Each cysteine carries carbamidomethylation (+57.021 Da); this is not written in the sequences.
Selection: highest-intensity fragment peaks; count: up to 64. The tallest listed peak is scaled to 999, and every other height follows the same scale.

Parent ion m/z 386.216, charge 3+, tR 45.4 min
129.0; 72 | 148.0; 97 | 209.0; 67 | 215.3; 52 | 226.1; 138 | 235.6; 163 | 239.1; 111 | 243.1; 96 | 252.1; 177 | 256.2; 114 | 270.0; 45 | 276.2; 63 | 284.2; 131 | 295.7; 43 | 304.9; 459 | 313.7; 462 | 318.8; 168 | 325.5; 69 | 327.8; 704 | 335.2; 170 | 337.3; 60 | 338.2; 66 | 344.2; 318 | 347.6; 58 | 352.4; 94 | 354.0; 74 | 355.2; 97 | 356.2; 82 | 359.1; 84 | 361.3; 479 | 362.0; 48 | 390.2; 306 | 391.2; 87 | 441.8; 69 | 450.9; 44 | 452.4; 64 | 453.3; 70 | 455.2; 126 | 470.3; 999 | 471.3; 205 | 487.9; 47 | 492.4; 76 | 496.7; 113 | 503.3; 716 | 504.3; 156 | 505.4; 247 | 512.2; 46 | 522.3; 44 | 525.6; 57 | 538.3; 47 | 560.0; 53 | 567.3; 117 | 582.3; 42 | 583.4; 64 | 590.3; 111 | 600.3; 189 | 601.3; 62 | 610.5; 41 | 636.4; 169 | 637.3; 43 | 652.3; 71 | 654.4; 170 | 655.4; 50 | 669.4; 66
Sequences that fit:
1) VRVDPSLNKE	firm, 99%
Mods: none
Molecular formula: C49H85N15O17
Share of listed intensity explained: 59%
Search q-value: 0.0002
Protein's organism: Schizosaccharomyces pombe
Measured neutral mass: 1155.626 Da
Stretches of unproven order: V1-R2
Identified fragments: 148.0 [y1], 276.2 [y2], 390.2 [y3], 503.3 [y4], 252.1 [y4++], 590.3 [y5], 295.7 [y5++], 344.2 [y6++], 256.2 [b2], 355.2 [b3], 470.3 [b4], 235.6 [b4++], 567.3 [b5], 284.2 [b5++], 654.4 [b6], 327.8 [b6++], 505.4 [b9++], 669.4 [y6-H2O], 335.2 [y6-H2O++], 338.2 [b3-NH3], 636.4 [b6-H2O], 318.8 [b6-H2O++], 391.2 [y3 13C], 471.3 [b4 13C], 504.3 [y4 13C], 655.4 [b6 13C]

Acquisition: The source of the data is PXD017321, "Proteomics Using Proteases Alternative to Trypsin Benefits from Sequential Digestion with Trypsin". Material from Schizosaccharomyces pombe OY26 was analysed. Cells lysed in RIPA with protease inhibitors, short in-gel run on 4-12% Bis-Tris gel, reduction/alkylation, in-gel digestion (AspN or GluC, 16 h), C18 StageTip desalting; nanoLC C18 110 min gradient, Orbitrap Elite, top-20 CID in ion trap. The sample: strain: oy26; material: whole cell lysate; extract: in-gel digest with GluC. The proteins had been digested by Glu-C. MS/MS on LTQ Orbitrap Elite, fragmentation by CID. Fragment m/z values are accurate only to about 0.5.